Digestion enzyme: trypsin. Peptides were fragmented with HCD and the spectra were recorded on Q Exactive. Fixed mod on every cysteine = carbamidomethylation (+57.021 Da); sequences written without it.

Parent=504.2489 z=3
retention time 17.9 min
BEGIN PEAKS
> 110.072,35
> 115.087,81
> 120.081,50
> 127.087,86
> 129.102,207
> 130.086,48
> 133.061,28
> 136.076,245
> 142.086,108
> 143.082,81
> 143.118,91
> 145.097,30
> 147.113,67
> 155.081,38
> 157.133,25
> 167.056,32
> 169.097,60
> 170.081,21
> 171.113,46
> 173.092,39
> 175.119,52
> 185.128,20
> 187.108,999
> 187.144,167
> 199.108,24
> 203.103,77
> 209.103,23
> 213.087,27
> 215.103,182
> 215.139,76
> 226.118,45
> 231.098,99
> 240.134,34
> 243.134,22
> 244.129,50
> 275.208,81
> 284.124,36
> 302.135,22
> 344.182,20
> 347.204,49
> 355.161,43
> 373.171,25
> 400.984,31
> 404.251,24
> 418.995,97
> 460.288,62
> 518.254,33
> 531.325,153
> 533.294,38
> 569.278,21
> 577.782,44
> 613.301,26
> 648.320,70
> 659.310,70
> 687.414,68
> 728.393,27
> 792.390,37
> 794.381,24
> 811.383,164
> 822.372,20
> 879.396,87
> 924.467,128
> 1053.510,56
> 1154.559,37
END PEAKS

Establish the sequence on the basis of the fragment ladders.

The precursor is at m/z 504.2489, its charge is 3+, and its neutral mass is 1509.725 Da.

y series, C-terminal end first, starting from the mass of water plus a proton (19.018):
y1 147.113: +128.095 = K
y2 275.208: +128.095 = K
y3 404.251: +129.043 = E
y4 533.294: +129.043 = E
y5 648.320: +115.026 = D
y6 811.383: +163.063 = Y
y7 924.467: +113.084 = L/I
y8 1053.510: +129.043 = E
y9 1154.559: +101.049 = T
What is left from the last y ion to MH+: 356.17 = an unassigned stretch

Reading, N- to C-terminus: (356.17 Da)TELYDEEKK (unresolved stretches are given as masses). I and L are not distinguished.

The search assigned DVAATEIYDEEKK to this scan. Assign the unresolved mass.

Gap 356.17 -> DVAA (356.170)
Total: 1509.720 Da calculated, 1509.725 Da from the precursor.

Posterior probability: 0.99
Annotated peaks:
147.113	y1
275.208	y2
404.251	y3
533.294	y4
648.320	y5
811.383	y6
924.467	y7
1053.510	y8
1154.559	y9
577.782	y9(2+)
613.301	y10(2+)
215.103	b2
129.102	y1-H2O
130.086	y1-NH3
518.254	y8-H2O(2+)
187.108	a2
115.087	internal-AA-CO
143.082	internal-AA
143.118	internal-VA-CO
145.097	internal-AT-CO
155.081	internal-AT-H2O
171.113	internal-VA
173.092	internal-AT
203.103	internal-TE-CO
213.087	internal-TE-H2O
215.139	internal-EI-CO
226.118	internal-AAT-H2O
231.098	internal-TE
243.134	internal-EI
244.129	internal-AAT
284.124	internal-ATE-H2O
302.135	internal-ATE
344.182	internal-TEI
373.171	internal-AATE
136.076	imm. Y